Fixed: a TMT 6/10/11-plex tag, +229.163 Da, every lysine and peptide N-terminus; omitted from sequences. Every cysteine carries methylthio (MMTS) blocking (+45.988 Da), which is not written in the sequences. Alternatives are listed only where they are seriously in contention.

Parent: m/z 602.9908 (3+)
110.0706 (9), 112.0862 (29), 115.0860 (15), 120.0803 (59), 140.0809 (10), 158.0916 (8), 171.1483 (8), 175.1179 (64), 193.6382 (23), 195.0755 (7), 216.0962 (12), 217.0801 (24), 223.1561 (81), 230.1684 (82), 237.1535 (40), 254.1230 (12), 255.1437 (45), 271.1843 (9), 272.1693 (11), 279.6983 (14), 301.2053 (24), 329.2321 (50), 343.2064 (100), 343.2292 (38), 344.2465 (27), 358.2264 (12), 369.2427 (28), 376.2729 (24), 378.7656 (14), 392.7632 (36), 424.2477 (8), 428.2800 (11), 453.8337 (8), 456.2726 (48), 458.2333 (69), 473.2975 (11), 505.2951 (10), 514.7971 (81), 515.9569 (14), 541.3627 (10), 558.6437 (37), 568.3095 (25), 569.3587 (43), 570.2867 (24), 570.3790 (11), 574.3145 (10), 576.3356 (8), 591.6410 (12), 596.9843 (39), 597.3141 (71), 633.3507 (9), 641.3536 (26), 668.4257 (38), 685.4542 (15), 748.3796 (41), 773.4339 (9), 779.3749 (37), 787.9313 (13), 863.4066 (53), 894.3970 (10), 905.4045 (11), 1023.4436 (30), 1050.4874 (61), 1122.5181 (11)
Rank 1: RSIVVEDNRFQQS
ID confidence: secure, 99%
PTMs: only the fixed ones | Chemical formula: C74[13C]4H128N23[15N]O25 | Monoisotopic mass: 1805.9587 Da | Error: -4.5 ppm | Explained intensity: 44% | Backbone bonds with an ion: 6 of 12 | Protein match: Mitochondrial import inner membrane translocase subunit Tim21 (Timm21, Q5U2X7) | Residues: 233-245 | Organism: Rattus norvegicus | Residues the ladder does not order: I3-V4, N8-S13
Matched peaks: 112.0862 R-NH3 immonium, 120.0803 F immonium, 193.6382 b1++, 216.0962 y2-H2O, 217.0801 y2-NH3, 230.1684 tag ion, 237.1535 b2++, 343.2292 b4++, 392.7632 b5++, 456.2726 b2-NH3, 473.2975 b2, 514.7971 b7++, 569.3587 b3-NH3, 596.9843 prec-H2O+++, 597.3141 prec-NH3+++, 641.3536 b9-NH3++, 668.4257 b4-NH3, 685.4542 b4, 779.3749 y6, 894.3970 y7, 1023.4436 y8, 1122.5181 y9

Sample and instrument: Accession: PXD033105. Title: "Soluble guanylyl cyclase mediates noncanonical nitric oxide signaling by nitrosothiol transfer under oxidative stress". Species in the dataset: Mus musculus and Rattus norvegicus. Proteolysis: trypsin. Spectrometer: Q Exactive HF.